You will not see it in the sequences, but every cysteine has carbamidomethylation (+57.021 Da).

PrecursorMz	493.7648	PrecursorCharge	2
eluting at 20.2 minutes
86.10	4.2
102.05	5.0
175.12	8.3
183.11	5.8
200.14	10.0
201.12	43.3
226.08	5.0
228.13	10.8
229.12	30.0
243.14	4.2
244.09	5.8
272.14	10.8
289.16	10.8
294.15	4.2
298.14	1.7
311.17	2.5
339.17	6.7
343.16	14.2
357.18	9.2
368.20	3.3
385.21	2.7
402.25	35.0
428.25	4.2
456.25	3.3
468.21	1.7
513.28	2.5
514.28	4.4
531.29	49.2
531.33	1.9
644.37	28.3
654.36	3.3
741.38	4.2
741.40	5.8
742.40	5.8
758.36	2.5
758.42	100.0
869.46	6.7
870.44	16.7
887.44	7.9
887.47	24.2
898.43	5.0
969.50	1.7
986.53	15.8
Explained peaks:
y1 +R 175.12
y2 +N 289.16
y3 +I 402.25
y4 +E 531.29
y5 +L 644.37
y6 +N 758.42
y7 +E 887.47
b2 +VE 229.12
b3 +N 343.16
b4 +L 456.25
y2-NH3 272.14
y4-H2O 513.28
y7-H2O 869.46
y7-NH3 870.44
a2 201.12
a4 428.25
parent 986.53
int NL-CO 200.14
int EN-H2O 226.08
int NL 228.13
int LE 243.14
int EN 244.09
int ENL-H2O 339.17
int ENL 357.18
immonium L/I 86.10
immonium E 102.05
Shortlist:
  VENLEINR [99%]
Molecular formula: C41H71N13O15
Theoretical neutral mass: 985.5193 Da
Error: -4.3 ppm
Cleavages seen: 7 of 7
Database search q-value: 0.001

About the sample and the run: organism=Schistosoma haematobium. Experimental condition: run type: fraction series; strain: Egyptian strain; extract: OFFGEL fraction, trypsin digest; fraction: 6. The protein sample was treated with trypsin for digestion. Source instrument: TripleTOF 5600.